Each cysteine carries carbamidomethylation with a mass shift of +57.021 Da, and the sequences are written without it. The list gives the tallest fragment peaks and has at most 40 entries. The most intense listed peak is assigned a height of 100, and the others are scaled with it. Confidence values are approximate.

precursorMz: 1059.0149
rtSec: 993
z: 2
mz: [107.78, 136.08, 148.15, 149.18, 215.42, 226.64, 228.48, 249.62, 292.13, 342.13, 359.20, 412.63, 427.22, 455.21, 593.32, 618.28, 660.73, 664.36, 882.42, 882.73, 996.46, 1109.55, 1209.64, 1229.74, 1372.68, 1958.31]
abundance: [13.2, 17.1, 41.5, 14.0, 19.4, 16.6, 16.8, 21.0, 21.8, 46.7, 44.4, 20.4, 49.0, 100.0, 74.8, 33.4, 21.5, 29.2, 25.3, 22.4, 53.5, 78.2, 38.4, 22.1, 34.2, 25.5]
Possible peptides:
1. (pyro)-QTEIYQYVLNSMAPHPSR [firm]
Intensity explained: 64%; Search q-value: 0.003; Measured neutral mass: 2116.015 Da
Interpreted peaks:
* 359.20 = y3
* 593.32 = y5
* 664.36 = y6
* 882.42 = y8
* 996.46 = y9
* 1109.55 = y10
* 342.13 = b3
* 455.21 = b4
* 618.28 = b5
* 427.22 = a4
* 292.13 = YQ internal
* 136.08 = imm Y

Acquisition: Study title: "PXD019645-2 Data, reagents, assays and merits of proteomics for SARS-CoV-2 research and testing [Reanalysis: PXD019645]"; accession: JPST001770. Digestion enzyme: trypsin. Acquisition instrument: Orbitrap Fusion Lumos.